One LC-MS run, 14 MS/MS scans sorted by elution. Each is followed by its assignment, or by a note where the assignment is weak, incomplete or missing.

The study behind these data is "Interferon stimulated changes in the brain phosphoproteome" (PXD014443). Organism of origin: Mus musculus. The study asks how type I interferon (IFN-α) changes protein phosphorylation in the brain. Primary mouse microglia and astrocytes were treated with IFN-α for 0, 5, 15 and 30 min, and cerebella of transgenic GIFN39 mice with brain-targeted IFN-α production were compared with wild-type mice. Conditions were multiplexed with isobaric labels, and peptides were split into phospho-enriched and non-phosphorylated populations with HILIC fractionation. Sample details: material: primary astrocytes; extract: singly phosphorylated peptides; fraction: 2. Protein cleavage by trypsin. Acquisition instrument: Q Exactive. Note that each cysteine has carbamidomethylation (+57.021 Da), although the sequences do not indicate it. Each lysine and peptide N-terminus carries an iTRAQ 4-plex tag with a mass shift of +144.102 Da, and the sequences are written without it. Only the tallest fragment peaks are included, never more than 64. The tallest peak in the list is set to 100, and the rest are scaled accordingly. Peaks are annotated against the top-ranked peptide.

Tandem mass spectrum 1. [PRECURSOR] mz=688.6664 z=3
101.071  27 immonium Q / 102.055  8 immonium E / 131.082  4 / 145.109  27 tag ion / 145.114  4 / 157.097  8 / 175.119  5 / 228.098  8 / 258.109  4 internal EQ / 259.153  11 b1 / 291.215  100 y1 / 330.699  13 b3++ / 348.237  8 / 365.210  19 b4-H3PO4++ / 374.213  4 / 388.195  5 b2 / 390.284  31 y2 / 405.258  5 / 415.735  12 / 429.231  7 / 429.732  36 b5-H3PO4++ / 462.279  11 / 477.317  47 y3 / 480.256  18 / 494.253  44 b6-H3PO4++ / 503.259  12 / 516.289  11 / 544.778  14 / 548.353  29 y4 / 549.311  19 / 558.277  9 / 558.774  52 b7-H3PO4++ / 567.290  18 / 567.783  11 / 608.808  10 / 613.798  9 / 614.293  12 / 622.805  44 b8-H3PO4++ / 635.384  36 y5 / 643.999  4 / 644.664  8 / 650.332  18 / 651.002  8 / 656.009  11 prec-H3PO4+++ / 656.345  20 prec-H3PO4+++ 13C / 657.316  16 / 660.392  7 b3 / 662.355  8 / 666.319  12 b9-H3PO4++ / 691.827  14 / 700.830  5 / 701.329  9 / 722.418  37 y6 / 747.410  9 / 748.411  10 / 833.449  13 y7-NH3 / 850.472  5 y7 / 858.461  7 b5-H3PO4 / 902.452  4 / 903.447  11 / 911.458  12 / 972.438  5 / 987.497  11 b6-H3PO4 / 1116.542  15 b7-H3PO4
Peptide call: NEKS[Phospho]EEEQSSASVK
Certainty: 0.99
Error: -0.6 ppm

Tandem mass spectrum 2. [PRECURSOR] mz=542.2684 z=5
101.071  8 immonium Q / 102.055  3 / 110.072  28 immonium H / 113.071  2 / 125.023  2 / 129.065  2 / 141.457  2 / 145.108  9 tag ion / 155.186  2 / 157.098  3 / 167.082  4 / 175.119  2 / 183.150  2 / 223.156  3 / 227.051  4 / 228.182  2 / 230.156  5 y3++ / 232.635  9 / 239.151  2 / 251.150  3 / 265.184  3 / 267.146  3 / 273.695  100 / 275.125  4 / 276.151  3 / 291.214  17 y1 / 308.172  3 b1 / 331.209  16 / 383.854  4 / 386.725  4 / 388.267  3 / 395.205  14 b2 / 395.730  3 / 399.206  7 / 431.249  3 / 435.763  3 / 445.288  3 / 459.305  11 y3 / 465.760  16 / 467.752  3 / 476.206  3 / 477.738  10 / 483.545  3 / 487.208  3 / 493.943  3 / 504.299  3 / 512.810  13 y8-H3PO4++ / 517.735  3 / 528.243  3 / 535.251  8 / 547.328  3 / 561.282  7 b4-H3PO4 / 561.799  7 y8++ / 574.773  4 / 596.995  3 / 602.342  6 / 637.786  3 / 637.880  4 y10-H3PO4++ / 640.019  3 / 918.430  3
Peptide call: YSPS[Phospho]QNSPIHHIPSRRS[Phospho]PAK
Certainty: 0.40
Next best: YSPSQNS[Phospho]PIHHIPSRRS[Phospho]PAK (0.30); YSPS[Phospho]QNSPIHHIPS[Phospho]RRSPAK (0.10); YSPSQNS[Phospho]PIHHIPS[Phospho]RRSPAK (0.05)
Localization is not certain.

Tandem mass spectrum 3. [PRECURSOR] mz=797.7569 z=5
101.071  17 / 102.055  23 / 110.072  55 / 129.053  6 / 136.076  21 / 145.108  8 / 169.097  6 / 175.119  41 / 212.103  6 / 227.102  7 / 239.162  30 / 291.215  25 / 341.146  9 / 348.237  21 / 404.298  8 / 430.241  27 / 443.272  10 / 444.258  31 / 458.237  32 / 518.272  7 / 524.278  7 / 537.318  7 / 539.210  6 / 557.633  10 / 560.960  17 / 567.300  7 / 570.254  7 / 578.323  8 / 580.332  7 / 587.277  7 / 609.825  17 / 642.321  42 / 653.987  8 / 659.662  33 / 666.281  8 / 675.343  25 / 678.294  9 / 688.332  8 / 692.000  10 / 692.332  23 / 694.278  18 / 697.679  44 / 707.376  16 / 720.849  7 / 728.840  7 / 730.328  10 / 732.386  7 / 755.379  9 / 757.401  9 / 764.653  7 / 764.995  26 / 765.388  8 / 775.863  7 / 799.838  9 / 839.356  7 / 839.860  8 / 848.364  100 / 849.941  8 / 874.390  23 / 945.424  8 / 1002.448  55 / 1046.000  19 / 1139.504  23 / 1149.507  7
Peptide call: unknown

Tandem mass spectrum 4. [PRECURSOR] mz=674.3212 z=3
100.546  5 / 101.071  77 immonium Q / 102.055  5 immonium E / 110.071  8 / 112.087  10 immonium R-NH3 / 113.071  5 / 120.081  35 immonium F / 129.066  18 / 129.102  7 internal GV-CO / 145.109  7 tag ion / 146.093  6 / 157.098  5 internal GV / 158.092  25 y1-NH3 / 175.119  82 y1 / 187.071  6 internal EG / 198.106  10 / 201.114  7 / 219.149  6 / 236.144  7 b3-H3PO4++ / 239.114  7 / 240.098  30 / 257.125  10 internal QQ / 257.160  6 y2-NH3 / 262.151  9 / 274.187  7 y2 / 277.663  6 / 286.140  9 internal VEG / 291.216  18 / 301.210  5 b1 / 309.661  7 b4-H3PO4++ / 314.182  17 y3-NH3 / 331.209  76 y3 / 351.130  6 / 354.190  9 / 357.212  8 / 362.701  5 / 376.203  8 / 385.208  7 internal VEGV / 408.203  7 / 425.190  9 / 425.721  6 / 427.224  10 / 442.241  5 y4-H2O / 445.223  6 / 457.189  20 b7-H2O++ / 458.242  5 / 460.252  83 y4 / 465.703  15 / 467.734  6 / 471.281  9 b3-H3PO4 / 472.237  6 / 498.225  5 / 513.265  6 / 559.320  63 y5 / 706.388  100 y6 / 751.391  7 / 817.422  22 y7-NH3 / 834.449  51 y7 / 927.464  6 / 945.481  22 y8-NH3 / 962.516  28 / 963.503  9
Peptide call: RTS[Phospho]M[Oxidation]GGTQQQFVEGVR
Certainty: 0.65
Next best: RT[Phospho]SM[Oxidation]GGTQQQFVEGVR (0.30)
Localization is not certain.

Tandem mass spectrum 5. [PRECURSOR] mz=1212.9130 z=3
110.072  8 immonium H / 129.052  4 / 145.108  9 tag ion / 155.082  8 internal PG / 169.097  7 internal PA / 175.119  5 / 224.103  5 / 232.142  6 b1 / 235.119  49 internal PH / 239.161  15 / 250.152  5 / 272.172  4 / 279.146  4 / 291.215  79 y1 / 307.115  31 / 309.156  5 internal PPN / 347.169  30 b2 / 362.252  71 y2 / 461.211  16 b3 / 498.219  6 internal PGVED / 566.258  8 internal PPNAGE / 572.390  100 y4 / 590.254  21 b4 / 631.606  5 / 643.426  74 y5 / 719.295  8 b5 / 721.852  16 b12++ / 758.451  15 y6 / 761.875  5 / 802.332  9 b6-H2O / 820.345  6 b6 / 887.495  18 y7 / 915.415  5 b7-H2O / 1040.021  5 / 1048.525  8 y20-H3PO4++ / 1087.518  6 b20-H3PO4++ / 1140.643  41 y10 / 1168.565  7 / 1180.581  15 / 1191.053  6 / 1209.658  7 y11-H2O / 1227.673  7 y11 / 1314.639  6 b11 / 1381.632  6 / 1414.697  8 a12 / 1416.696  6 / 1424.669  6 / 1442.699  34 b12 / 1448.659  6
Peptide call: SDNEETLGRPAQPPNAGES[Phospho]PHSPGVEDAPIAK picked at isotope +1
Certainty: 0.90

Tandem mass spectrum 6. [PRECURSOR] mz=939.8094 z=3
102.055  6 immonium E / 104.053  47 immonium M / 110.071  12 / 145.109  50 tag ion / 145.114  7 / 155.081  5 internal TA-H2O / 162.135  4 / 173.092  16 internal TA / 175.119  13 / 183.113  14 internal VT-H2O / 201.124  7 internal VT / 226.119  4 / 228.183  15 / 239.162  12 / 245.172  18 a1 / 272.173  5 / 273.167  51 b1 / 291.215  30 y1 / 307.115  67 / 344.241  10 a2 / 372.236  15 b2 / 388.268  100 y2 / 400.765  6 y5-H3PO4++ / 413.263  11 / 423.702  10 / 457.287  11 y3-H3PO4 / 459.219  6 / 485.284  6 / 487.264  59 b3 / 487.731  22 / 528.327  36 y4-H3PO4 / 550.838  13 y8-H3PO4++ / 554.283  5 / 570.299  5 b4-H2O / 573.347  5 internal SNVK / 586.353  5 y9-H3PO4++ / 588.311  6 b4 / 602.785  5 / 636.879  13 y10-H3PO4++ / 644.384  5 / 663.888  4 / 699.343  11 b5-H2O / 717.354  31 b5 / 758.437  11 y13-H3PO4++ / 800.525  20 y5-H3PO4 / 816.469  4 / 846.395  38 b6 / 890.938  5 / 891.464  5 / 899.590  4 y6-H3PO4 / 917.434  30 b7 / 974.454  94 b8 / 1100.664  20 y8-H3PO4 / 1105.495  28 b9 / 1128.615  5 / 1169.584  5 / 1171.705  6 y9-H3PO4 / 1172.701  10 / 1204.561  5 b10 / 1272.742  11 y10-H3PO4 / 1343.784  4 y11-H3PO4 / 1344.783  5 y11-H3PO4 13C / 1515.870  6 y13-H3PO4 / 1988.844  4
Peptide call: QVDTEEAGMVTAATASNVKAS[Phospho]PK
Certainty: 0.99
Error: +2.5 ppm

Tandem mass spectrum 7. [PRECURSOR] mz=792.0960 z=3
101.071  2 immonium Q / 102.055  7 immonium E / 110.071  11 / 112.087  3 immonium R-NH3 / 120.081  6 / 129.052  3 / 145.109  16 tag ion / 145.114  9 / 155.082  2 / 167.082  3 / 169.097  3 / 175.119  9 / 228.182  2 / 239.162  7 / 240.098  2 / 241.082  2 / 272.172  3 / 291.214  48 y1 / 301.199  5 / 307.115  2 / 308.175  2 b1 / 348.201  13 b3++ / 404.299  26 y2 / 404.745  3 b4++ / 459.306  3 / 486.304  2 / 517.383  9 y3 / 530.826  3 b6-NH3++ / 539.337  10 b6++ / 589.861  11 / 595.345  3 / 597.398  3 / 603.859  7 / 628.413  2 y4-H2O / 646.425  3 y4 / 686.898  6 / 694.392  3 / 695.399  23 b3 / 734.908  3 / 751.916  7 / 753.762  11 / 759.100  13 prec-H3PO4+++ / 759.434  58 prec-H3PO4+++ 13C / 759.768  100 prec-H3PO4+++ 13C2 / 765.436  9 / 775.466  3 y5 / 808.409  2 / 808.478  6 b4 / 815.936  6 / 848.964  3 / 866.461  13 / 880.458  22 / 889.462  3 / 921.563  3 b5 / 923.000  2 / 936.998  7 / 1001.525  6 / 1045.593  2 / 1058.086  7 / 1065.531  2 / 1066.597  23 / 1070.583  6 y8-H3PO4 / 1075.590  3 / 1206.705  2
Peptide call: YKDIIRQPS[Phospho]EEEIIK picked at isotope +1
Certainty: 0.90

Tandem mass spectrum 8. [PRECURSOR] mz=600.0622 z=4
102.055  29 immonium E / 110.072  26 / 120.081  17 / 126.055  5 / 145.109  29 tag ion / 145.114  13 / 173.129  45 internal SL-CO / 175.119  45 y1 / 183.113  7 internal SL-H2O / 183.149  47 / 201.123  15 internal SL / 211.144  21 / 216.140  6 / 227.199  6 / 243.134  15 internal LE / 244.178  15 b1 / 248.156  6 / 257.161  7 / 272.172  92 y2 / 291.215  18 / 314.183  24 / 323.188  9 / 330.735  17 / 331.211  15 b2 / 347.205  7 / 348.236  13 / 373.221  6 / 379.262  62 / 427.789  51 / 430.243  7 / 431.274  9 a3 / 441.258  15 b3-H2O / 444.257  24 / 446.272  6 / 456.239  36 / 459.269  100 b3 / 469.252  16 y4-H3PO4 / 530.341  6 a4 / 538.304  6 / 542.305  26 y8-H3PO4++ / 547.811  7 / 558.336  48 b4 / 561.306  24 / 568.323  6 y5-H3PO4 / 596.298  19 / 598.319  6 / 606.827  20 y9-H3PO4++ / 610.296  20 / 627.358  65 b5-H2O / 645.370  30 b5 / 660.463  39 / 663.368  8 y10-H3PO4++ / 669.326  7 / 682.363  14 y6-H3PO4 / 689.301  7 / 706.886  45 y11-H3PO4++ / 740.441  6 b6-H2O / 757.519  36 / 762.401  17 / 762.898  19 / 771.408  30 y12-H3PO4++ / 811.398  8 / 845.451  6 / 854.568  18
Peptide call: VSQVSLESLEKENVQS[Phospho]PR
Certainty: 0.99
Error: +0.2 ppm

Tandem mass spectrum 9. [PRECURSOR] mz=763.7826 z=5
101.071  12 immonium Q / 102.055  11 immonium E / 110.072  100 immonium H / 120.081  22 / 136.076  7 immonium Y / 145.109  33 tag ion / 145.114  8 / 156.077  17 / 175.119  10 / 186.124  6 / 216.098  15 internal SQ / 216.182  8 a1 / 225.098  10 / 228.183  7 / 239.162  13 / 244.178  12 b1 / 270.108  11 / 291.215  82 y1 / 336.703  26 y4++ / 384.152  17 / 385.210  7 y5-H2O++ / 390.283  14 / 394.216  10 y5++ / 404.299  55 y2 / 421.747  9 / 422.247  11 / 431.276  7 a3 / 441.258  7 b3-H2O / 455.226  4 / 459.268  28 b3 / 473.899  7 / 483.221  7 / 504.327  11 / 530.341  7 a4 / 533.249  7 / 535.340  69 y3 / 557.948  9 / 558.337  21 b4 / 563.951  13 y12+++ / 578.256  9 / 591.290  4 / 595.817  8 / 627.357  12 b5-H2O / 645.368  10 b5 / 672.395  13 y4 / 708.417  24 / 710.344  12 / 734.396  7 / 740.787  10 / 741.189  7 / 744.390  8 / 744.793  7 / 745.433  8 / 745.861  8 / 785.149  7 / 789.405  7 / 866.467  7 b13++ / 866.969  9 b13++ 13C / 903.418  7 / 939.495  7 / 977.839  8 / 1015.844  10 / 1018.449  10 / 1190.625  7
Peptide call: VSQVSLESLEKENVQS[Phospho]PRYLEEDDHMIK
Certainty: 0.60
Next best: VSQVSLESLEKENVQSPRY[Phospho]LEEDDHMIK (0.15); VSQVSLES[Phospho]LEKENVQSPRYLEEDDHMIK (0.10)
Localization is not certain.

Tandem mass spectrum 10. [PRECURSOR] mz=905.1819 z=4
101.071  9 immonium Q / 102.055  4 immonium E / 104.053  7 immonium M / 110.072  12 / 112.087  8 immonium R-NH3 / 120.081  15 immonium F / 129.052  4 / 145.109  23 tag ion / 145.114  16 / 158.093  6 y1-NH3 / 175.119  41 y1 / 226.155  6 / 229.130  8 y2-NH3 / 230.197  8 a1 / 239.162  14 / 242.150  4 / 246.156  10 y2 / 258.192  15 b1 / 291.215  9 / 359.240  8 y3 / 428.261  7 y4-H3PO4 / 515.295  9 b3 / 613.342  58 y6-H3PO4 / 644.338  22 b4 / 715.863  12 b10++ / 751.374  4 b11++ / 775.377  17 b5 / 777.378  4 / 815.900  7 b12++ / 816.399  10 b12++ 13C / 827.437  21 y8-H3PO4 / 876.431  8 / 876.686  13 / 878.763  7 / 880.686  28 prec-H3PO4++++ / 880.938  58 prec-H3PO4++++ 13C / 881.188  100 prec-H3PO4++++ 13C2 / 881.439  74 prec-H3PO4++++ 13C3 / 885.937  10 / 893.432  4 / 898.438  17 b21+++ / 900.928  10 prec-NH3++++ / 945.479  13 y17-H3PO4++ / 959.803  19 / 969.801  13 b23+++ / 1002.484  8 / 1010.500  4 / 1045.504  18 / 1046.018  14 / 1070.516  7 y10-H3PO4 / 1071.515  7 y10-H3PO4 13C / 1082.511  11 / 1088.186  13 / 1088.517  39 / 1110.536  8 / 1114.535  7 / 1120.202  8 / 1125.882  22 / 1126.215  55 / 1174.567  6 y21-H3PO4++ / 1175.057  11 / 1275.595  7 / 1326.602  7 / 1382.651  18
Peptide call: LQEEMLQREEAESTLQSFRQDVDNAS[Phospho]LAR
Certainty: 0.99
Error: +1.0 ppm

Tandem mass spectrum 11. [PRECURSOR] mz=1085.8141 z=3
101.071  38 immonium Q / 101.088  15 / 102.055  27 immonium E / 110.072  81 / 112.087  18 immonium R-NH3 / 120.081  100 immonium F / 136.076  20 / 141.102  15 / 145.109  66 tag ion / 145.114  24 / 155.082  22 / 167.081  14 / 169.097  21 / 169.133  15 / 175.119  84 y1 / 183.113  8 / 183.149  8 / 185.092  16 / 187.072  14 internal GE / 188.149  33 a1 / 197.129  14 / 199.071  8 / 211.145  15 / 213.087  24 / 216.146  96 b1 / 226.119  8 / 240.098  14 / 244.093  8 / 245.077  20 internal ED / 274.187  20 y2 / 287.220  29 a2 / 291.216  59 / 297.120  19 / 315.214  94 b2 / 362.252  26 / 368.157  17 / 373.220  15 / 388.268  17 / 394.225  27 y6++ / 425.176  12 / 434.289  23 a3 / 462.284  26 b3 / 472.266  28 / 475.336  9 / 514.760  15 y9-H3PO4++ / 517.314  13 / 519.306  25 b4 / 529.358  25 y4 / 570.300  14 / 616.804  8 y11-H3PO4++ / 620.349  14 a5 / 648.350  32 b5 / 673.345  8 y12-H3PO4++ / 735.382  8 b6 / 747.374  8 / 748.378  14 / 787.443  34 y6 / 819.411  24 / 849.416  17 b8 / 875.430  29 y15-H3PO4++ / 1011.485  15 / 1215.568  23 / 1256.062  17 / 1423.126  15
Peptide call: AVFGESGGGGGSGEDEQFLGFGS[Phospho]DEEVRVR
Certainty: 0.99
Error: -2.2 ppm

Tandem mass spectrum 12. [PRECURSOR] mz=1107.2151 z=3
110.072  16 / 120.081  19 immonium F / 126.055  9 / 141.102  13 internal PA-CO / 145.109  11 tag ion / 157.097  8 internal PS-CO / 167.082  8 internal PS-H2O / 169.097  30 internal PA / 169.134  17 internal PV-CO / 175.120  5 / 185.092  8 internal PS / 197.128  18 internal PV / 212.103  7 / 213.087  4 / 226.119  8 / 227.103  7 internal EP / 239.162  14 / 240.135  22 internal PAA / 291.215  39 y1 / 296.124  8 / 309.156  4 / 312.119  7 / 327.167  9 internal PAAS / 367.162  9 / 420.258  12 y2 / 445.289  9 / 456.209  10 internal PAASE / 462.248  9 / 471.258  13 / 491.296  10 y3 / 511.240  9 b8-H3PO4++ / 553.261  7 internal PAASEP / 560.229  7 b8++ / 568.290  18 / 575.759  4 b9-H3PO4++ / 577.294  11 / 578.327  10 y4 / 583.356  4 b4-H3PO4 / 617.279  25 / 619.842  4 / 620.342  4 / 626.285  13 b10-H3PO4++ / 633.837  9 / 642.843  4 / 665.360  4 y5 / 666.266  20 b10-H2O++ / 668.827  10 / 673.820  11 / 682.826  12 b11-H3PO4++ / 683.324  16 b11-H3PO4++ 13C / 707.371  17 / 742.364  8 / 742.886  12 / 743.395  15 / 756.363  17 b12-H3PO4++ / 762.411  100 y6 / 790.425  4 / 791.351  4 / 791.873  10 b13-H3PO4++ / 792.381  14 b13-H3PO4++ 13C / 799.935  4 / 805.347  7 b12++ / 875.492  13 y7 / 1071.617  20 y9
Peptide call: RRGS[Phospho]GS[Phospho]VDETLFALPAASEPVIPSSAEK
Certainty: 0.95
Error: +2.8 ppm

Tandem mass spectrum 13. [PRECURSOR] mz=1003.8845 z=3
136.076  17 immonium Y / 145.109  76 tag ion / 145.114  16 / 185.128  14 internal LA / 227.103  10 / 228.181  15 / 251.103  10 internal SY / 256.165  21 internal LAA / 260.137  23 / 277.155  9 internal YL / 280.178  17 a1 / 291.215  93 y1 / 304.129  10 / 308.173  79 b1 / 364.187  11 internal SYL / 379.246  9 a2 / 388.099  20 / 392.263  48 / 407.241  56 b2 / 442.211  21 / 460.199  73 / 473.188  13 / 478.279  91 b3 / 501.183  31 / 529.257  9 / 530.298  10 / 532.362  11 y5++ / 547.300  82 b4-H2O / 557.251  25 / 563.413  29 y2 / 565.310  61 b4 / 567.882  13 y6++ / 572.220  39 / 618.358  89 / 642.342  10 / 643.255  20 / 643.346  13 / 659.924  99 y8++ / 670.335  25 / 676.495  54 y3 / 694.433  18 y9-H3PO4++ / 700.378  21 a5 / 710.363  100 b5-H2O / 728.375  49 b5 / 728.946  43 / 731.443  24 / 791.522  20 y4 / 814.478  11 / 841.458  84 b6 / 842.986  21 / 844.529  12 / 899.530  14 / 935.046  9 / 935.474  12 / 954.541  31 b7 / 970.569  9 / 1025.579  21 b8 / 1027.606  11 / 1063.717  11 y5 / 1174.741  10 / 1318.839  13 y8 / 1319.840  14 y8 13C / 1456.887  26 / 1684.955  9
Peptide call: YVASYLLAALGGNSS[Phospho]PSAKDIKK
Certainty: 0.95
Error: -3.9 ppm

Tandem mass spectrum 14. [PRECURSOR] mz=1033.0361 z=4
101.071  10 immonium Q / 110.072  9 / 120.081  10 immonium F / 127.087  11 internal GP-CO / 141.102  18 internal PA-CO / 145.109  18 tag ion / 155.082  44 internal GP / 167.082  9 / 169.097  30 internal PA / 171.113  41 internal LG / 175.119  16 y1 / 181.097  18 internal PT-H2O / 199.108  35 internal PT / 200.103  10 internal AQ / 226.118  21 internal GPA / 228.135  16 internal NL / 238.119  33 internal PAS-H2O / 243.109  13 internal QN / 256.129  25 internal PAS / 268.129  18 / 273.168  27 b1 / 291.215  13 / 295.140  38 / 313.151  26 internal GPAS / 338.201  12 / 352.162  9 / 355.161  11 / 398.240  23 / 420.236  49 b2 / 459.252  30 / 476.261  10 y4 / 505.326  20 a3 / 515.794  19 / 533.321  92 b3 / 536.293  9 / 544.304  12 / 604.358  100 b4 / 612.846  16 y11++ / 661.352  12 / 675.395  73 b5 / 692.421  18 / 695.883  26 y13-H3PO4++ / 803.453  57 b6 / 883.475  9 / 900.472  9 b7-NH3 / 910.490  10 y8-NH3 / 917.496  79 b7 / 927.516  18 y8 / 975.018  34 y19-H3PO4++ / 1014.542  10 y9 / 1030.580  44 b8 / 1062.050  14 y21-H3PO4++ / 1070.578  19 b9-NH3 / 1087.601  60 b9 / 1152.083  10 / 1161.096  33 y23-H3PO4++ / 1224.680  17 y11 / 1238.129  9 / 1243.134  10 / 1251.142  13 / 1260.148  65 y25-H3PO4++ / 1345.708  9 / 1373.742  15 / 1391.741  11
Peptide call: QFIAAQNLGPASGLPTPTSSPSSSSLPS[Phospho]PLSPTPRPFGR
Certainty: 0.60
Next best: QFIAAQNLGPASGLPTPTSSPS[Phospho]SSSLPSPLSPTPRPFGR (0.05); QFIAAQNLGPASGLPTPTSSPSS[Phospho]SSLPSPLSPTPRPFGR (0.05); QFIAAQNLGPASGLPTPTSSPSSS[Phospho]SLPSPLSPTPRPFGR (0.05)
Localization is not certain.